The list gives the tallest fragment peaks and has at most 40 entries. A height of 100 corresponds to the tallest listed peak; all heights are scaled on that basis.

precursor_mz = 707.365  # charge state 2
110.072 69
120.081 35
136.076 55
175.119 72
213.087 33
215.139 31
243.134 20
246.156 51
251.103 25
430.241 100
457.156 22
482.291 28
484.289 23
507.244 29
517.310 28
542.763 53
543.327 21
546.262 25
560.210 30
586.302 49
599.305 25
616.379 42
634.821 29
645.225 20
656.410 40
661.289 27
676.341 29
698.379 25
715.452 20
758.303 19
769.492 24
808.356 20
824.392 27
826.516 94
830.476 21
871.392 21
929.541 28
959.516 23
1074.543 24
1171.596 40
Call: DYDGHGLLIPTGR
How sure: very likely, 90%
Alternatives: -
Formula: C62H96N18O20
Theoretical neutral mass: 1412.7048 Da
Share of listed intensity explained: 41%
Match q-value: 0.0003
Source protein: Leu/Ile/Val/Thr-binding protein putative signal peptide (FRAAL1482, Q0RQN5)
Residues: 383-395
Organism: Frankia alni
Precursor neutral mass: 1412.715 Da
Stretches of unproven order: D1-G4, P10-G12
Interpreted peaks: y1+ at 175.119; y4+ at 430.241; y5+ at 543.327; y6+ at 656.410; y7+ at 769.492; y8+ at 826.516; y9++ at 482.291; b6+ at 645.225; b8+ at 871.392; a2+ at 251.103; imm(H) at 110.072; imm(Y) at 136.076
Apparently also in the isolation window: LEPDEDVVTAAVR, 2+, precursor 707.36. Ions: b2+ at 243.134; y5+ at 517.310; y6+ at 616.379; y7+ at 715.452; y8+ at 830.476; y9+ at 959.516; y10+ at 1074.543; y11+ at 1171.596

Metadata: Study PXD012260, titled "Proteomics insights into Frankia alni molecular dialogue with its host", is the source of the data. The origin of the sample is Frankia alni ACN14a. Sample conditions: strain: ACN14a. Digestion: trypsin. These spectra were measured on Q Exactive.